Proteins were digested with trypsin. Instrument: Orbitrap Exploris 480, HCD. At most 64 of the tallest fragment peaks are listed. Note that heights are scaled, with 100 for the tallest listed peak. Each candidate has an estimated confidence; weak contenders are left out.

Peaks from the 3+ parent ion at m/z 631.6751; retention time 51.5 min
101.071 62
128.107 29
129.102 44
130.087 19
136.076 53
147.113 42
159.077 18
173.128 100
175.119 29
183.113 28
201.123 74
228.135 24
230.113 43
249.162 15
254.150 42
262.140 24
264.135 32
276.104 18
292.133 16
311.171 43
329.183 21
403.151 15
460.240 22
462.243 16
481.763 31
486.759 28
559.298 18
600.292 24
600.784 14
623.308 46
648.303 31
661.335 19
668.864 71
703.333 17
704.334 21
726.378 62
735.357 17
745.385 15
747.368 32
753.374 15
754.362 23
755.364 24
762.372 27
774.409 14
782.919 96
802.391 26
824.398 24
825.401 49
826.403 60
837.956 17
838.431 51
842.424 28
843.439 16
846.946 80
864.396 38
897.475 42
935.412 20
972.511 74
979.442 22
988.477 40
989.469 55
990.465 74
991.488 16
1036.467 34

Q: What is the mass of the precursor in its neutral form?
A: 1892.003 Da, from (m/z − 1.00728) × 3.

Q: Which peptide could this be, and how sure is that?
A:
- VTQLDIRPQPPEKEDK, 99%

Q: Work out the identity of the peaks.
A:
101.071  Q immonium
129.102  y1-H2O
130.087  y1-NH3
147.113  y1
173.128  a2
183.113  b2-H2O
201.123  b2
262.140  y2
311.171  b3-H2O
329.183  b3
668.864  y11^2+
726.378  y12^2+
774.409  y13-NH3^2+
782.919  y13^2+
825.401  y7-NH3
838.431  y14-NH3^2+
842.424  y7
846.946  y14^2+
897.475  y15^2+

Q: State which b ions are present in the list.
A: b2 and b3.

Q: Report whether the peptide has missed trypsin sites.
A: The chain stayed uncut after K13, which makes 1.

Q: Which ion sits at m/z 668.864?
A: You are looking at y11^2+ at m/z 668.864, which corresponds to the last 11 residues (IRPQPPEKEDK), charge 2+.

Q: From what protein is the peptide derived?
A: Glutamate synthase [NADPH] small chain (gltD, Q1MBW0, Rhizobium johnstonii), residues 316 to 331 (not unique: other genes encoding it, 10).